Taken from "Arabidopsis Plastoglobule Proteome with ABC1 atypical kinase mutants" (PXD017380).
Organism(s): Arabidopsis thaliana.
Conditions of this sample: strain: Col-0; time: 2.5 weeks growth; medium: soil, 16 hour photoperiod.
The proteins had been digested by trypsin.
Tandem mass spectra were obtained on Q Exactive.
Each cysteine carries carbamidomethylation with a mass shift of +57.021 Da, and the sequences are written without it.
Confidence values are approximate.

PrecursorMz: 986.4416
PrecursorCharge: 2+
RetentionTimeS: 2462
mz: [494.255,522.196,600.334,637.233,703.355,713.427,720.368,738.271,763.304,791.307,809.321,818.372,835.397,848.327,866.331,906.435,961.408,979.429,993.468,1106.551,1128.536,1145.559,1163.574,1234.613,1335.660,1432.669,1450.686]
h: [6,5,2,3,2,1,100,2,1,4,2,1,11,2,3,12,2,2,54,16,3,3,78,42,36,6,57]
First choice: DYGWDTAGLSADPETFAR (very strong, 99%)
Chemical formula: C87H122N22O31 | Theoretical neutral mass: 1970.8646 Da | Precursor error: +2.0 ppm | Bonds covered: 9 of 17 | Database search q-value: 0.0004 | Precursor neutral mass: 1970.869 Da | Order not fixed by the main ion series: D1-W4, P13-R18
Fragment ions:
y(6)	720.368
y(11)	1163.574
y(14)	1450.686
y(9)	993.468
y(12)	1234.613
y(13)	1335.660
y(10)	1106.551
y(8)	906.435
y(7)	835.397
y(14)-H2O	1432.669
b(4)	522.196
b(7)-H2O	791.307
y(11)-H2O	1145.559
b(8)	866.331
b(5)	637.233
b(6)	738.271
b(7)	809.321
b(9)-H2O	961.408
b(9)	979.429
b(8)-H2O	848.327
y(7)-NH3	818.372